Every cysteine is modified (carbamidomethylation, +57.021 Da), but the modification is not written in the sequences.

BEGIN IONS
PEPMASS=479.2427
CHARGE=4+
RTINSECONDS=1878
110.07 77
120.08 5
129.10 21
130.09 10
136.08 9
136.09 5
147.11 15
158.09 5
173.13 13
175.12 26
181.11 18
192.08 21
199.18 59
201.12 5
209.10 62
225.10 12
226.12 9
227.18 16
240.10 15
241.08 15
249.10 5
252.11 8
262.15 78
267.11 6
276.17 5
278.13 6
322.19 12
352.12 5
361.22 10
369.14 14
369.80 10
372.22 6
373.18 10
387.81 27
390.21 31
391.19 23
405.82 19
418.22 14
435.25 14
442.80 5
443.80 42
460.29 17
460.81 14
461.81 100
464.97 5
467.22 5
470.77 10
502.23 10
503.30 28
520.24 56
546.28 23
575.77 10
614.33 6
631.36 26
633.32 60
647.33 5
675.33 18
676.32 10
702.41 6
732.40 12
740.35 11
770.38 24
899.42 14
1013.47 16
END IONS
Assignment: ILAHSIEHNQ(+0.98)HIEESR, 65%; ILAHSIEHN(+0.98)QHIEESR, 30%
The peaks do not settle the modification site.
Protein: Protein Smaug homolog 1 (SAMD4A, Q9UPU9)
Position in protein: 108-123
Protein's organism: Homo sapiens
Annotation (first sequence): y(1) = 175.12; y(2) = 262.15; y(3) = 391.19; y(4) = 520.24; y(5) = 633.32; y(6) = 770.38; y(7) = 899.42; y(8) = 1013.47; y(9)++ = 575.77; y(12)++ = 740.35; b(2) = 227.18; y(1)-NH3 = 158.09; y(3)-H2O = 373.18; y(4)-H2O = 502.23; y(4)-NH3++ = 252.11; a(2) = 199.18; int. SI-CO = 173.13; int. AH-CO = 181.11; int. SI = 201.12; int. AH = 209.10; int. HS = 225.10; int. EH-H2O = 249.10; int. EH = 267.11; int. LAH = 322.19; int. HSIE = 467.22; Imm-H = 110.07

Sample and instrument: Sample species: Homo sapiens. Digest: trypsin. The data were collected using HCD fragmentation.